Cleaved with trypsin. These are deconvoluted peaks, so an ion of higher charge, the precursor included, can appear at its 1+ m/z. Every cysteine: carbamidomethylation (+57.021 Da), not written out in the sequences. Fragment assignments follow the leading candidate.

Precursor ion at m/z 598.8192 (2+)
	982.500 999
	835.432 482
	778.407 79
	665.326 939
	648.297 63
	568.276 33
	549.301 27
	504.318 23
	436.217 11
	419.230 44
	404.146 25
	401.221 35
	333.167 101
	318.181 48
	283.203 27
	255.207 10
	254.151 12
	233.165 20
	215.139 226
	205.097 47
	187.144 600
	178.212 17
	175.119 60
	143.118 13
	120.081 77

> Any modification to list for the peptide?
No, none.

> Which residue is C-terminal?
Arginine, R.

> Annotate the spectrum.
mz,ion
120.08,imm(F)
175.12,y1
187.14,a2
205.10,int FG
215.14,b2
318.18,int LFG
333.17,y5^2
401.22,b4-H2O
419.23,b4
568.28,y4
648.30,y5-NH3
665.33,y5
778.41,y6
835.43,y7
982.50,y8

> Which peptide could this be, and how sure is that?
TLFGLPYTER
Reliability: firm, 99%
Next best: none found

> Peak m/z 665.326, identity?
That's y5 at m/z 665.326, in other words the last 5 residues (PYTER), charge 1+.

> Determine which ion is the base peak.
m/z 982.500, ion y8, the last 8 residues (FGLPYTER), charge 1+.